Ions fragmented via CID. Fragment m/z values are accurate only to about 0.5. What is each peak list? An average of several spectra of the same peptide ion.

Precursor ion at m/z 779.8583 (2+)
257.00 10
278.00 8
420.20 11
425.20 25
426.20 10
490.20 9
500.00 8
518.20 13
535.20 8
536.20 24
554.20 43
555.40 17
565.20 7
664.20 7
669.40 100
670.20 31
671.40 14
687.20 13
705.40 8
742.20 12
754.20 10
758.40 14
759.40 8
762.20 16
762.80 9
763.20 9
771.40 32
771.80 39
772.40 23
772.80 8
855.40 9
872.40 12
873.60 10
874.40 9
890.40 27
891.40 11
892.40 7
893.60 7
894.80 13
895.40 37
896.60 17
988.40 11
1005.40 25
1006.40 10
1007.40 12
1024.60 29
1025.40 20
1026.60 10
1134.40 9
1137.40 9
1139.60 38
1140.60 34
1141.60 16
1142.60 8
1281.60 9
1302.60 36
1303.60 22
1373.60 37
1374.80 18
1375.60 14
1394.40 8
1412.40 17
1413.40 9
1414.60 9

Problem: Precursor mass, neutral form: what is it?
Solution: The calculation (m/z − 1.00728) × 2 returns 1557.702 Da.

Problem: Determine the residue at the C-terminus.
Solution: Residue: lysine (K).

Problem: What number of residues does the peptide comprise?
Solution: 13 residues in total.

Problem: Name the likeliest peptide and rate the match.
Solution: GQAYDELLDEFMK (secure)

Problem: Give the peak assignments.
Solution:
b3 257.00
y2 278.00
b4 420.20
y3 425.20
y3 isotope 426.20
b5-NH3 518.20
b5 535.20
y4-H2O 536.20
y4 554.20
b6 664.20
y5 669.40
y11^2+ 687.20
precursor-NH3^2+ 771.80
b8-H2O 872.40
b8 890.40
b8 isotope 891.40
y7 895.40
y7 isotope 896.60
b9-NH3 988.40
b9 1005.40
b9 isotope 1006.40
y8 1024.60
y8 isotope 1025.40
b10 1134.40
y9 1139.60
y9 isotope 1140.60
b11 1281.60
y10 1302.60
y10 isotope 1303.60
y11 1373.60

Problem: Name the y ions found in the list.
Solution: y2, y3, y4, y5, y7, y8, y9, y10 and y11.

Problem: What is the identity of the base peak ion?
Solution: Assignment for m/z 669.40: y5, i.e. the last 5 residues (DEFMK), charge 1+.

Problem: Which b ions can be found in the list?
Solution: b3, b4, b5, b6, b8, b9, b10 and b11.

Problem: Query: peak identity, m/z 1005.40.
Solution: For m/z 1005.40, the assignment is b9: the first 9 residues (GQAYDELLD), charge 1+.